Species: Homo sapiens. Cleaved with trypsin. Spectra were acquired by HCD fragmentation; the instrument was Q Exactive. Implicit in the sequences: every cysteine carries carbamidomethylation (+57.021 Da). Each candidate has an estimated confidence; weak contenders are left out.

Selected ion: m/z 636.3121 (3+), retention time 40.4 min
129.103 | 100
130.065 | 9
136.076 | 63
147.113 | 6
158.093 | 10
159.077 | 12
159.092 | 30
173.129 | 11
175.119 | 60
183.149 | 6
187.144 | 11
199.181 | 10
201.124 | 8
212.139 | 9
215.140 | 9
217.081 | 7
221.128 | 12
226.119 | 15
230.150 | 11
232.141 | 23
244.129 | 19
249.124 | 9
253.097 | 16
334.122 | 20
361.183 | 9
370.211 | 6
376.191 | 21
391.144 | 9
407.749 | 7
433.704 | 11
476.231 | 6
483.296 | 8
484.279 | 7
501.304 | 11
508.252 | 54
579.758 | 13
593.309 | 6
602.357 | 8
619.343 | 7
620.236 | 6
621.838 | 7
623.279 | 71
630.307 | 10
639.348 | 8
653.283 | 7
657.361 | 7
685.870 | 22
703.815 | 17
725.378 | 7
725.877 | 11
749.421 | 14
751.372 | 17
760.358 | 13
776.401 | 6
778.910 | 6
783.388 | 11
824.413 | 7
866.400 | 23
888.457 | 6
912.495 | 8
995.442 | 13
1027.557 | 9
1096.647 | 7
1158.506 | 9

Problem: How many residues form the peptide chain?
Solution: 16 residues.

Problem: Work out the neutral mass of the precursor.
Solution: 1905.914 Da, i.e. (m/z − 1.00728) × 3.

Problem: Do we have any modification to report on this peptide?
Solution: Yes, report deamidation on N12 and deamidation on Q14.

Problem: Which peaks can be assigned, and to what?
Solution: 175.119: y1 +R; 232.141: y2 +G; 361.183: y3 +Q[Deamidated]; 508.252: y4 +F; 623.279: y5 +N[Deamidated]; 751.372: y6 +K; 376.191: y6²⁺; 866.400: y7 +D; 433.704: y7²⁺; 995.442: y8 +E; 1158.506: y9 +Y; 579.758: y9²⁺; 703.815: y11²⁺ +TF; 760.358: y12²⁺ +I; 824.413: y13²⁺ +K; 159.077: b2 +TG; 501.304: b5 +TKI; 602.357: b6 +T; 749.421: b7 +F; 158.093: y1-NH3; 370.211: b4-H2O; 483.296: b5-H2O; 484.279: b5-NH3; 630.307: precursor-H2O³⁺; 187.144: int IT-CO; 212.139: int TK-H2O; 215.140: int IT; 221.128: int TF-CO; 230.150: int TK; 244.129: int DK; 249.124: int TF; 136.076: imm(Y)

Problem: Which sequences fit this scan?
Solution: TGTKITFYEDKN[Deamidated]FQ[Deamidated]GR
How sure: 99%
Next best: none found

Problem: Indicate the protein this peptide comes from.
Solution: Gamma-crystallin S (CRYGS, P22914), residues 4 to 19.

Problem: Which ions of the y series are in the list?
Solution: y1, y2, y3, y4, y5, y6, y7, y8, y9, y11, y12 and y13.